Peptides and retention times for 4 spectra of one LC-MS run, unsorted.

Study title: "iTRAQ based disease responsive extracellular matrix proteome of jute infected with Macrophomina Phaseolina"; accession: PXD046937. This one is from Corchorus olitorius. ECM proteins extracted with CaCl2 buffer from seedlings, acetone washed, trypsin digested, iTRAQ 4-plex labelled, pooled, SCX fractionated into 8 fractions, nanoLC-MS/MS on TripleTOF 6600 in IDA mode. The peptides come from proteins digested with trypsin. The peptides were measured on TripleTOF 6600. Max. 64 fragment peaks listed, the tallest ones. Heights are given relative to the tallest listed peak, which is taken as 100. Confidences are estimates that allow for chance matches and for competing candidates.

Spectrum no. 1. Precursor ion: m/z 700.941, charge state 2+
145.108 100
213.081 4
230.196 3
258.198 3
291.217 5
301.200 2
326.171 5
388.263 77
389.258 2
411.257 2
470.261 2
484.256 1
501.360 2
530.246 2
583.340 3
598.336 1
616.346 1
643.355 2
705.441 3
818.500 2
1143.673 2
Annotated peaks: y1+ +K[+144.1021] = 291.217 | y2+ +P = 388.263 | y3+ +L = 501.360 | y5+ +FG = 705.441 | y9+ = 1143.673 | b1+ +[+144.1021]-I = 258.198 | a1+ = 230.196 | internal PDL = 326.171 | cleaved tag = 145.108
Assignment: [+144.1021]-IPDLIFGLPK[+144.1021] (confidence 99%)
tR = 45.9 min

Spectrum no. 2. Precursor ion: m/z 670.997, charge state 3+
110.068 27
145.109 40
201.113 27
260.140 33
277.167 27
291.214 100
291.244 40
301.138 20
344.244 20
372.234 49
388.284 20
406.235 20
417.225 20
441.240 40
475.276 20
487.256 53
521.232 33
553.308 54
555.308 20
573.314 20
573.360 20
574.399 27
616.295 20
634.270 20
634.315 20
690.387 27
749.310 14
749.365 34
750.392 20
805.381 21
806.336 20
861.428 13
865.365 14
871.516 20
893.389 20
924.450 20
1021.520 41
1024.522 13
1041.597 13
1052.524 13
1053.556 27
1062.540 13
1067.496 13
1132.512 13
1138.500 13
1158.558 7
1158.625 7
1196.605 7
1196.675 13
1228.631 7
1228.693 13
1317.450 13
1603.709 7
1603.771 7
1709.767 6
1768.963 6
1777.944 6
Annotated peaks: y1+ +K[+144.1021] = 291.214 | y2+ +D = 406.235 | y3+ +F = 553.308 | y7+ = 1021.520 | b3+ +[+144.1021]-GAV = 372.234 | b4+ +C[+45.9877] = 521.232 | b5+ +L = 634.315 | b8+ +DGS = 893.389 | a3+ = 344.244 | cleaved tag = 145.109
Assignment: [+144.1021]-GAVC[+45.9877]LDGSPPAYHFDK[+144.1021] (confidence 99%)
tR = 30.0 min

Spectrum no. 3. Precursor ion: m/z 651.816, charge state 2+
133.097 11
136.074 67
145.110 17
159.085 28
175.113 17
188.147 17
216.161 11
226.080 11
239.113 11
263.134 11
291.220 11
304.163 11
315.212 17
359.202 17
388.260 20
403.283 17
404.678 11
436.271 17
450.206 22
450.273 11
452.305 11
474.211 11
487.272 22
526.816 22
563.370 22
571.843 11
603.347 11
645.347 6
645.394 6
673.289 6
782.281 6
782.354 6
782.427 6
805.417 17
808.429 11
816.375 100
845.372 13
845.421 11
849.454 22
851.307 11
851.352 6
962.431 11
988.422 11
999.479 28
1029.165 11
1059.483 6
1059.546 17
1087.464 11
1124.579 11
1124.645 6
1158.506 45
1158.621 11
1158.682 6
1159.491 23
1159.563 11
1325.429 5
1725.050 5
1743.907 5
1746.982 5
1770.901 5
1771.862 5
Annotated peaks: y2+ +ER = 304.163 | y5+ +WYY = 816.375 | y7+ +GD = 988.422 | b2+ +[+144.1021]-AV = 315.212 | b4+ +GD = 487.272 | b7+ +WYY = 999.479 | y3-NH3+ = 450.206 | Imm-Y = 136.074 | cleaved tag = 145.110
Assignment: [+144.1021]-AVGDWYYER (confidence 90%)
tR = 16.8 min

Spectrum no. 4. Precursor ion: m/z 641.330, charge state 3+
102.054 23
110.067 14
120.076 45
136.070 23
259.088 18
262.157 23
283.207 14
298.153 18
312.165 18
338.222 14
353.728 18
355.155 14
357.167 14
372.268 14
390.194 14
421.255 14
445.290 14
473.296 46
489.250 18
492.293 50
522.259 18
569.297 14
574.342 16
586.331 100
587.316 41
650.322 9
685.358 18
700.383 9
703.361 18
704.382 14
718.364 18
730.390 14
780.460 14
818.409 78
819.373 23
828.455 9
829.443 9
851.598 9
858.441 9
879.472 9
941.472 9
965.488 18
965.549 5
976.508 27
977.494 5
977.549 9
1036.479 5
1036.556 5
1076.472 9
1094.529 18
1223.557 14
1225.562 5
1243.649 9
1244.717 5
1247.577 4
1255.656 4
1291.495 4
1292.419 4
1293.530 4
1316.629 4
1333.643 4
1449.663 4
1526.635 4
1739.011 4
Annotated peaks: y5+ = 586.331 | y7+ +EI = 828.455 | y12+ = 1449.663 | b5+ = 574.342 | b6+ +E = 703.361 | b7+ +D = 818.409 | b8+ +F = 965.488 | b9+ +E = 1094.529 | b10+ +E = 1223.557 | y5-NH3+ = 569.297 | b6-H2O+ = 685.358 | Imm-E = 102.054
Assignment: [+144.1021]-GTGITEDFEEIPVQSR (confidence 98%)
tR = 22.0 min